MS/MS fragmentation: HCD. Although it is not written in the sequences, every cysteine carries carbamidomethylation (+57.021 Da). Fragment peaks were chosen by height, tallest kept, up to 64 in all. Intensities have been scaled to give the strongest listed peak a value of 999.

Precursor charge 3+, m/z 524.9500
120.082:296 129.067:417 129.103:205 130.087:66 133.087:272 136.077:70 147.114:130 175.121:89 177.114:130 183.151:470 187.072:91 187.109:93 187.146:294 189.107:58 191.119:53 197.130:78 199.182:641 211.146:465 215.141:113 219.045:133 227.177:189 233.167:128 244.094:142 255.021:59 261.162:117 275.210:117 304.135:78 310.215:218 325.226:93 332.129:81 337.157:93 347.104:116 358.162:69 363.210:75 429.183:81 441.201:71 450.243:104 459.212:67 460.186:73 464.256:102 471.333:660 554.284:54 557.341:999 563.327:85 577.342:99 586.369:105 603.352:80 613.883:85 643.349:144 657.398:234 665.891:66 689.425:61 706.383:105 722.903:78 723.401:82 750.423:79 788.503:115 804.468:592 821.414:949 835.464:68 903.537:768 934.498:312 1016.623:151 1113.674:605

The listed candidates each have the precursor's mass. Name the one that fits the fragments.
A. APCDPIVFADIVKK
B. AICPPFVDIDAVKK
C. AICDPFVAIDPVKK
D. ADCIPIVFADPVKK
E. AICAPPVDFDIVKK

Best fit: D
Tally of matched b and y ions: 2 for A, 2 for B, 7 for C, 13 for D and 2 for E.

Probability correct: 90%
What each peak is:
y10++	557.341
y8	903.537
y4	471.333
y10	1113.674
y7	804.468
imm(F)	120.082
y6	657.398
PIV internal	310.215
y1-H2O	129.103
y9	1016.623
PIVFAD internal	643.349
y1	147.114
y2	275.210
b3	347.104
PVK internal	325.226
b2	187.072
y11++	613.883
b4	460.186
y1-NH3	130.087